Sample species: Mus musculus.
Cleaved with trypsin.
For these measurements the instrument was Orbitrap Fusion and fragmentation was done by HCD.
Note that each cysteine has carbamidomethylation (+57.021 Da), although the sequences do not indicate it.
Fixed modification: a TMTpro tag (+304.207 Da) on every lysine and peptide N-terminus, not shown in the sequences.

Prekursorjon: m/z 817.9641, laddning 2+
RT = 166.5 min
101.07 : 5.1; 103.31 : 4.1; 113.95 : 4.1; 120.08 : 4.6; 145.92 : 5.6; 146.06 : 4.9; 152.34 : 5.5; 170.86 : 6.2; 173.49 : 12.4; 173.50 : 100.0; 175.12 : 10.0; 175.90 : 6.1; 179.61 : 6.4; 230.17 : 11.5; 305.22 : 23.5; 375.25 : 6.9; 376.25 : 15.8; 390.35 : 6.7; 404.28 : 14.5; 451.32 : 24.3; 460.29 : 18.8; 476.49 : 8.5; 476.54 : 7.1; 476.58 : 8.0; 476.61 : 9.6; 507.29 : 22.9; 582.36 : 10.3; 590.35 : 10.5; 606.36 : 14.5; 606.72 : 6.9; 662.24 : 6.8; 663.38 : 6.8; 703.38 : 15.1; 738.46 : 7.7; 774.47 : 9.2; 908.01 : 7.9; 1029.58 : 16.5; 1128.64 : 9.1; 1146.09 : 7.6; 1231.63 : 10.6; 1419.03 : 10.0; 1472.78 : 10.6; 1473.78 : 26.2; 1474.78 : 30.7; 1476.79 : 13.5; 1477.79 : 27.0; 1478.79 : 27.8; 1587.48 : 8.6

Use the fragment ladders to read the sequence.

The neutral mass is 1633.914 Da for the 2+ precursor at m/z 817.9641.

y-ion ladder, read starting at the C-terminus, from H2O plus a proton (19.018):
y1 451.32: +432.30 = K(+304.21)
y2 582.36: +131.04 = M
y 1029.58: +447.22 = a stretch of undetermined residues
y 1128.64: +99.06 = V
From the last y ion to the whole peptide (MH+): 506.28 = tentatively A + M, or D + S, after taking off the terminal +304.21, order unknown

b series from the N-terminal end, starting value H+ (1.007):
b1 376.25: +375.24 = A with the terminal +304.21
b2 507.29: +131.04 = M
b3 606.36: +99.07 = V
b4 663.38: +57.02 = G

Across the two ladders, b 663.38 to the complement of y 582.36: 390.19 = a stretch of undetermined residues

From these steps alone: AMVG[390.19 Da]MK.

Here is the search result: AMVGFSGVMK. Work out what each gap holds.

FSGV weighs 390.190, for the gap of 390.19.
Peptide mass: 1633.918 Da (calculated).

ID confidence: 0.99
Fragment annotation: 451.32 = y1, 582.36 = y2, 1029.58 = y7, 1128.64 = y8, 376.25 = b1, 507.29 = b2, 606.36 = b3, 663.38 = b4, 120.08 = imm(F), 305.22 = cleaved tag